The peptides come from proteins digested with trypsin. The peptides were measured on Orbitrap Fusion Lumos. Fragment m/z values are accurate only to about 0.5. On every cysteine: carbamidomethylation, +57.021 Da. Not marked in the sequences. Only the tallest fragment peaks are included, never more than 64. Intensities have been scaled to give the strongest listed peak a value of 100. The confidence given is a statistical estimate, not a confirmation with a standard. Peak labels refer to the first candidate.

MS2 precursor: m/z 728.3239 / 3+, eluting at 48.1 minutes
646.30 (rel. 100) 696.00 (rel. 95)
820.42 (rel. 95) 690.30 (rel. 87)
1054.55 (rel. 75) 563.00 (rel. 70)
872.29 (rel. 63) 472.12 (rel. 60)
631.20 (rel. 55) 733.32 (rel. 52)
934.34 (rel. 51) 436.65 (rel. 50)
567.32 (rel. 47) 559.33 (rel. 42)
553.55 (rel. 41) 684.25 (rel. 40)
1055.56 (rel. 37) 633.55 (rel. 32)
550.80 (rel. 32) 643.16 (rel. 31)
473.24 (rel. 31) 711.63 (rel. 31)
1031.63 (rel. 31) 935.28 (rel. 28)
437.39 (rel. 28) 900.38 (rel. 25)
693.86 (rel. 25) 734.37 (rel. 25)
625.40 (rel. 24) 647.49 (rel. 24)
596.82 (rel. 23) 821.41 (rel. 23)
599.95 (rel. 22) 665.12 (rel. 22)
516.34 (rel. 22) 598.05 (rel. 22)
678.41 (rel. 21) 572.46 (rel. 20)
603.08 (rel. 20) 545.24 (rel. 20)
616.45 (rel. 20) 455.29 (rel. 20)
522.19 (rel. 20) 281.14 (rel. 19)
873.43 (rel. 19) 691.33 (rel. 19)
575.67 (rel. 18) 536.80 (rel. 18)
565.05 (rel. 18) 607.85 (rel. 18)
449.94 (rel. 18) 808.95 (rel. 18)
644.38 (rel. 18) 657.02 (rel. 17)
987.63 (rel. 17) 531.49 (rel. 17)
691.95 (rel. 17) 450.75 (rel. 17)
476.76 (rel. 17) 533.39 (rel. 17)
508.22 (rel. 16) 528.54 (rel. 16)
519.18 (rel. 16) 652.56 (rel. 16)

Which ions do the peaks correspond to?
472.12	y4
559.33	y5
646.30	y6
733.32	y7
820.42	y8
934.34	y9
1031.63	y10
516.34	y10^2
599.95	y11^2
643.16	b5
872.29	b7
436.65	b7^2
616.45	b10-H2O^2
633.55	b11-H3PO4^2
455.29	y4-NH3 or b11^3
625.40	b10^2 or b5-H2O
696.00	precursor-H3PO4^3
647.49	y6 M+1
734.37	y7 M+1
821.41	y8 M+1
873.43	b7 M+1
935.28	y9 M+1

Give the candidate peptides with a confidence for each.
KRENDNDLS[Phospho]PNSSSSPAER
Estimated confidence: 98%
Not ruled out: -